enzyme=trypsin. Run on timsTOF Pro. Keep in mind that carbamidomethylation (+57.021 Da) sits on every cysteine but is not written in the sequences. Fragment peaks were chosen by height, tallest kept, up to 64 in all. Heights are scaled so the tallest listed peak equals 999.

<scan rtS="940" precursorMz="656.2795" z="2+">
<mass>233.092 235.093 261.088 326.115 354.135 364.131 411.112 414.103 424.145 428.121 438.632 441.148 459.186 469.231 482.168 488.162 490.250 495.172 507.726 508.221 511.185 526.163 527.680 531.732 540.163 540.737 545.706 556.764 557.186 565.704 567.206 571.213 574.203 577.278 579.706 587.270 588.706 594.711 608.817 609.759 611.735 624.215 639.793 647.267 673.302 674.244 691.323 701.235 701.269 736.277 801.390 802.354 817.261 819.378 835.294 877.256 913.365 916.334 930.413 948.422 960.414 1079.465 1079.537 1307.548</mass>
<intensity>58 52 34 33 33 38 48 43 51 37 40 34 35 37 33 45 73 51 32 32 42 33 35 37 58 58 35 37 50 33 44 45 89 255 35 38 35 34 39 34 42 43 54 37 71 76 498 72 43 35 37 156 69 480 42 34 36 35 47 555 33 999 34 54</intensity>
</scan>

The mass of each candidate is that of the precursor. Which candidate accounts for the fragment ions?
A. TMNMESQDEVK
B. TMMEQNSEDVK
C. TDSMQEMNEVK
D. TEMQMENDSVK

Option B.

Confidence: 0.99
Marked peaks: [(490.25, "y4"), (577.28, "y5"), (691.32, "y6"), (819.38, "y7"), (948.42, "y8"), (1079.47, "y9"), (233.09, "b2"), (364.13, "b3"), (673.30, "y6-H2O"), (802.35, "y7-NH3"), (930.41, "y8-H2O"), (531.73, "y9-NH3++"), (647.27, "p-H2O++"), (261.09, "int. ME")]